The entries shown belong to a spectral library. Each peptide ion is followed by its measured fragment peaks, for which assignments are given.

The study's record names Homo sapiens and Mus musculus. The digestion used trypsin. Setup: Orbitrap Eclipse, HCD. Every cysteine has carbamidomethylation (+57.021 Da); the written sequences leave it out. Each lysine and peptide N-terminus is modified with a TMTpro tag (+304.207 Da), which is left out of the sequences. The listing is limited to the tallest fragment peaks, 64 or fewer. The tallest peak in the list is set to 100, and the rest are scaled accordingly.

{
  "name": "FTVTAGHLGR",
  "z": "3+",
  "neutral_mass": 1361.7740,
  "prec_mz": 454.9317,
  "mz_array": [120.081, 136.076, 145.097, 148.060, 158.092, 159.076, 167.093, 173.128, 175.119, 178.061, 181.473, 181.480, 183.149, 195.088, 212.647, 215.114, 223.155, 230.170, 232.140, 233.180, 241.645, 249.108, 251.150, 252.637, 254.166, 266.125, 270.156, 272.172, 305.215, 308.172, 326.171, 328.198, 331.749, 339.178, 345.225, 351.214, 367.173, 379.209, 390.303, 418.299, 424.288, 451.320, 452.283, 465.257, 480.256, 482.283, 509.304, 509.340, 525.336, 535.320, 539.305, 547.341, 553.331, 610.342, 624.404, 634.389, 652.398, 660.425, 667.364, 711.389, 735.435, 753.444, 810.457, 911.504],
  "intensity_array": [25, 6, 7, 12, 10, 5, 11, 7, 30, 7, 14, 17, 11, 31, 5, 8, 11, 6, 21, 7, 17, 5, 14, 5, 5, 25, 10, 8, 32, 14, 7, 6, 10, 10, 45, 5, 13, 5, 6, 16, 30, 11, 97, 5, 6, 17, 16, 6, 16, 38, 45, 32, 100, 42, 11, 6, 19, 5, 6, 45, 11, 5, 8, 9],
  "annotation": ["F immonium", "", "", "", "y1-NH3", "", "internal-GH-CO", "", "y1", "", "", "", "", "internal-GH", "", "y2-NH3", "internal-HL-CO", "", "y2", "", "y4^2+", "", "internal-HL", "", "", "internal-AGH", "y5^2+", "", "tag ion", "internal-GHL", "", "y3-NH3", "", "", "y3", "", "internal-TAGH", "internal-AGHL", "", "", "a1", "", "b1", "y4-NH3", "", "y4", "", "", "a2", "b2-H2O", "y5", "", "b2", "y6", "a3", "b3-H2O", "b3", "", "", "y7", "b4-H2O", "b4", "y8", "y9"]
}
Confidence: confident

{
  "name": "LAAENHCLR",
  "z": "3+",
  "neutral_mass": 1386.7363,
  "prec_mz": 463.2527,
  "mz_array": [120.069, 144.079, 150.099, 155.093, 158.092, 173.092, 175.119, 181.473, 181.480, 190.061, 207.088, 218.056, 230.170, 233.181, 235.083, 246.127, 252.109, 269.206, 271.177, 272.172, 274.122, 288.203, 293.150, 298.097, 305.215, 324.140, 333.145, 341.658, 364.125, 388.288, 390.304, 392.247, 412.140, 417.246, 418.299, 419.258, 420.241, 431.207, 448.234, 451.320, 461.341, 489.336, 530.330, 532.378, 560.373, 564.332, 568.266, 585.293, 621.353, 631.378, 672.368, 682.309, 689.415, 699.336, 764.496, 803.458, 810.367, 811.352, 828.378, 882.389, 899.415, 953.426, 970.452, 1083.535],
  "intensity_array": [6, 5, 6, 6, 16, 6, 75, 11, 15, 10, 7, 7, 11, 7, 14, 24, 13, 5, 6, 9, 8, 26, 24, 14, 51, 7, 23, 7, 5, 11, 32, 15, 6, 6, 92, 8, 5, 16, 75, 13, 7, 100, 10, 8, 47, 7, 8, 39, 16, 20, 12, 15, 19, 32, 6, 12, 7, 12, 16, 10, 18, 17, 33, 7],
  "annotation": ["", "", "", "", "y1-NH3", "", "y1", "", "", "", "", "", "", "", "", "internal-CL-CO", "internal-NH", "", "y2-NH3", "", "internal-CL", "y2", "y4^2+", "internal-HC", "tag ion", "", "", "y5-NH3^2+", "", "", "a1", "", "internal-NHC", "", "b1", "", "", "y3-NH3", "y3", "", "a2", "b2", "", "a3", "b3", "", "y4-NH3", "y4", "", "", "", "y5-NH3", "b4", "y5", "", "b5", "y6-H2O", "y6-NH3", "y6", "y7-NH3", "y7", "y8-NH3", "y8", ""]
}
Confidence: confident

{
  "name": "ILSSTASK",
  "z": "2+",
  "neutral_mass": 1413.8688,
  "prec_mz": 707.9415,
  "mz_array": [120.081, 136.075, 175.119, 179.170, 181.476, 183.149, 186.087, 211.144, 230.170, 232.177, 233.180, 243.109, 304.230, 305.214, 325.187, 378.732, 388.288, 390.304, 406.262, 418.299, 451.320, 453.246, 477.336, 503.388, 505.331, 531.383, 538.352, 576.368, 590.419, 600.404, 609.389, 618.415, 633.390, 649.421, 659.405, 677.415, 687.436, 705.447, 710.437, 712.409, 778.499, 779.458, 788.482, 797.469, 806.495, 837.443, 859.519, 877.531, 884.500, 888.556, 946.553, 964.564, 979.572, 982.576, 997.584, 1110.668, 1182.705, 1185.711, 1235.728, 1236.727, 1239.728, 1253.739, 1254.738, 1257.749],
  "intensity_array": [4, 4, 4, 6, 100, 8, 4, 9, 23, 12, 23, 7, 5, 57, 6, 4, 10, 54, 12, 90, 34, 4, 4, 6, 13, 43, 37, 20, 4, 4, 30, 25, 8, 4, 13, 29, 8, 13, 16, 4, 5, 4, 13, 22, 23, 4, 7, 20, 29, 7, 4, 11, 4, 6, 38, 11, 5, 6, 5, 7, 4, 48, 50, 23],
  "annotation": ["", "", "", "", "", "", "", "", "", "", "", "", "", "tag ion", "", "", "", "a1", "", "b1", "y1", "", "", "a2", "", "b2", "y2", "", "a3", "b3-H2O", "y3", "b3", "", "", "", "", "b4-H2O", "b4", "y4", "", "a5", "y5-H2O", "b5-H2O", "y5", "b5", "", "b6-H2O", "b6", "y6", "", "b7-H2O", "b7", "y7-H2O", "", "y7", "", "", "", "", "", "", "", "", ""]
}
Confidence: confident

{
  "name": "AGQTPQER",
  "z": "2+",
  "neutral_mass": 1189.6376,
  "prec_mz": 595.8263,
  "mz_array": [158.092, 175.119, 181.474, 181.481, 198.123, 226.118, 230.170, 269.125, 287.135, 288.130, 304.161, 305.214, 322.688, 337.151, 354.232, 355.161, 372.188, 376.251, 412.731, 415.193, 433.273, 469.240, 477.208, 495.220, 512.246, 529.272, 533.336, 546.319, 561.331, 563.794, 612.311, 613.297, 618.351, 630.320, 634.385, 644.366, 662.379, 758.379, 815.401, 886.437, 887.487, 951.436, 953.449, 958.471, 961.479, 965.443, 966.446, 968.457, 969.455, 971.461, 972.462, 985.480, 991.502, 1012.483, 1015.494, 1017.496, 1018.502, 1029.508, 1033.519, 1035.526, 1057.504, 1058.503, 1060.515, 1156.115],
  "intensity_array": [6, 34, 36, 14, 4, 18, 3, 3, 4, 4, 3, 4, 4, 3, 6, 9, 3, 6, 3, 3, 5, 5, 4, 4, 26, 22, 6, 3, 21, 16, 3, 3, 4, 3, 5, 4, 23, 3, 9, 5, 3, 3, 3, 4, 4, 6, 7, 4, 6, 6, 7, 10, 3, 18, 3, 4, 10, 100, 28, 30, 3, 6, 3, 3],
  "annotation": ["y1-NH3", "y1", "", "", "", "", "", "", "y2-NH3", "", "y2", "tag ion", "", "internal-PQE-H2O", "", "internal-PQE", "", "b1", "", "y3-NH3", "b2", "", "", "", "y4-NH3", "y4", "a3", "", "b3", "", "y5-H2O", "y5-NH3", "", "y5", "a4", "b4-H2O", "b4", "y6", "y7", "", "b6", "", "", "", "", "", "", "", "", "", "", "", "", "", "", "", "", "", "", "", "", "", "", ""]
}
Confidence: confident